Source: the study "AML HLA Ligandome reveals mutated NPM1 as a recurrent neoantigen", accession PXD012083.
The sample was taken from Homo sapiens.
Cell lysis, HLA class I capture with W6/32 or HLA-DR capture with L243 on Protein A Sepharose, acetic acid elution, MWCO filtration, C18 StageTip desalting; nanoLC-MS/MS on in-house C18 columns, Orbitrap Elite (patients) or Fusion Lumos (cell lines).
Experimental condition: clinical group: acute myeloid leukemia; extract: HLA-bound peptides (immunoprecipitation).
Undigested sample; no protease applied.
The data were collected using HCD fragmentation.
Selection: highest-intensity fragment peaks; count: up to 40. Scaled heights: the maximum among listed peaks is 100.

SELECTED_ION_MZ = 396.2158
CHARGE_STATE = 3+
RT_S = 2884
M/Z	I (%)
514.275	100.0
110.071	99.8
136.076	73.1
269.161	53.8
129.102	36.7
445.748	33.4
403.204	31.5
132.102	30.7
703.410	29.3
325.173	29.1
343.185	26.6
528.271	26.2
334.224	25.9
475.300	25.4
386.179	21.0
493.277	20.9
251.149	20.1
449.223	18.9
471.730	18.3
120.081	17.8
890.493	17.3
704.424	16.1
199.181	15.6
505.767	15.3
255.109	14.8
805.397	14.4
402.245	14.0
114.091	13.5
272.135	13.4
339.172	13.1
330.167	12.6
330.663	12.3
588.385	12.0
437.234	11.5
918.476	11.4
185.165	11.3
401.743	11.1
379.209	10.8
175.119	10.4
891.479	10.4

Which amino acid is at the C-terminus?
It is leucine or isoleucine (L/I).

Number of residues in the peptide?
Residues: 9.

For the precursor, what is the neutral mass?
1185.626 Da, the result of (m/z minus 1.00728) times 3.

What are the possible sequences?
1. DRNKYQIHI - almost certain

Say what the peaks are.
- y1, 132.10
- y2, 269.16
- b2, 272.14
- b3, 386.18
- b4, 514.28
- b5++, 339.17
- b6, 805.40
- b6++, 403.20
- b7, 918.48
- b8++, 528.27
- y1-H2O, 114.09
- y2-H2O, 251.15
- y4-NH3, 493.28
- b2-NH3, 255.11
- b5-H2O++, 330.17
- b5-NH3++, 330.66
- int(QIH), 379.21
- imm H, 110.07
- imm Y, 136.08

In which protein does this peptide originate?
26S proteasome regulatory subunit 7 (PSMC2, P35998), residues 143 to 151.

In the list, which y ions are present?
y1 and y2.

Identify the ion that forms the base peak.
You are looking at b4 at m/z 514.275, which corresponds to the first 4 residues (DRNK), charge 1+.

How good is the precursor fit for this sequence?
The theoretical m/z is 396.2158, which gives an error of +0.1 ppm.